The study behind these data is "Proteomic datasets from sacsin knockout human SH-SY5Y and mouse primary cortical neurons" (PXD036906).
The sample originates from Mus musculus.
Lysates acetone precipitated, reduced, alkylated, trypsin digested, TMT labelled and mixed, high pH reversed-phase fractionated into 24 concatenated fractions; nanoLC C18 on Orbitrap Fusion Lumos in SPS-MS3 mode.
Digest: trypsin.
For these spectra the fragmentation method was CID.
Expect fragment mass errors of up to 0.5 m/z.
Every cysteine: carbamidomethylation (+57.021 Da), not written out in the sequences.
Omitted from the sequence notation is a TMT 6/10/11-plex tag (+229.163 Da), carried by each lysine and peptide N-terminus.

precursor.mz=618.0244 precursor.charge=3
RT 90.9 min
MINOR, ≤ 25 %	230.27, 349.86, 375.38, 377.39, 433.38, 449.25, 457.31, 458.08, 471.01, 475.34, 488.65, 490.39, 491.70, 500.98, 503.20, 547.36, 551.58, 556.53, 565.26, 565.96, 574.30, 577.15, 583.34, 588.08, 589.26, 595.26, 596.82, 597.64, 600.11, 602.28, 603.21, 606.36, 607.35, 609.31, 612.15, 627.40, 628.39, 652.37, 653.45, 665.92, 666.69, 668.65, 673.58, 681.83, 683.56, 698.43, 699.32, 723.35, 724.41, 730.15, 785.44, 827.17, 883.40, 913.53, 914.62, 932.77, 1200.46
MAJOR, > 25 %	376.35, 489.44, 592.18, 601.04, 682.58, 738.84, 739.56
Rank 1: LQGVASQSEAYLK
Confidence in the match: almost certain
Modified residues: only the fixed ones
Intensity explained: 74%
Cleavages seen: 9 of 12
Protein's organism: Mus musculus
Fragment matches:
* 376.35 = y1 +K
* 489.44 = y2 +L
* 652.37 = y3 +Y
* 723.35 = y4 +A
* 627.40 = b4
* 698.43 = b5 +A
* 785.44 = b6 +S
* 913.53 = b7 +Q
* 457.31 = b7²⁺
* 500.98 = b8²⁺ +S
* 565.26 = b9²⁺ +E
* 601.04 = b10²⁺ +A
* 682.58 = b11²⁺ +Y
* 738.84 = b12²⁺ +L
* 609.31 = b4-H2O
* 556.53 = b9-H2O²⁺
* 592.18 = b10-H2O²⁺
* 612.15 = prec-H2O³⁺
* 377.39 = y1+i
* 490.39 = y2+i
* 628.39 = b4+i
* 653.45 = y3+i
* 724.41 = y4+i
* 914.62 = b7+i